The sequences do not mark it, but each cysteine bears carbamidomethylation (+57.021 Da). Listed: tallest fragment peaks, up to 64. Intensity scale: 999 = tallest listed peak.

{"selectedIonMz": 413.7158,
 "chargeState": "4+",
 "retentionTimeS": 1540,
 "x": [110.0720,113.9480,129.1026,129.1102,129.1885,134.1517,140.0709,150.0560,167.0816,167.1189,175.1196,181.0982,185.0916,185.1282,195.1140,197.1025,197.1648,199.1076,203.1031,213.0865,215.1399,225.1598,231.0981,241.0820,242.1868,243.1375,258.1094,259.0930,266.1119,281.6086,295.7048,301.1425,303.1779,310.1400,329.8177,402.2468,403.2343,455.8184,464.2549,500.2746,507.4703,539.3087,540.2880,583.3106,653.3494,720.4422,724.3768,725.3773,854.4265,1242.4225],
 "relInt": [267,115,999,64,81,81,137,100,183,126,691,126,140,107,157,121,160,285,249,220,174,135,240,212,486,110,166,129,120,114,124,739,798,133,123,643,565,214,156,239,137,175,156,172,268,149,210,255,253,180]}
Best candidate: KLQ[Deamidated]ETPTEANHVQR
Estimated probability: 98%
Modifications: deamidation on Q3
Calculated mass: 1650.8325 Da
Mass error: +0.9 ppm
From protein: Sodium/hydrogen exchanger 9B2 (SLC9B2, Q86UD5)
Organism: Homo sapiens
What each peak is: y1 +R (175.1196); y2 +Q (303.1779); y3 +V (402.2468); y4 +H (539.3087); y5 +N (653.3494); b2 +KL (242.1868); b4 +Q[Deamidated]E (500.2746); b2-NH3 (225.1598); b5-H2O (583.3106); imm. H (110.0720)

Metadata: Sample: Homo sapiens. The peptides come from proteins digested with trypsin. Precursor fragmentation: HCD.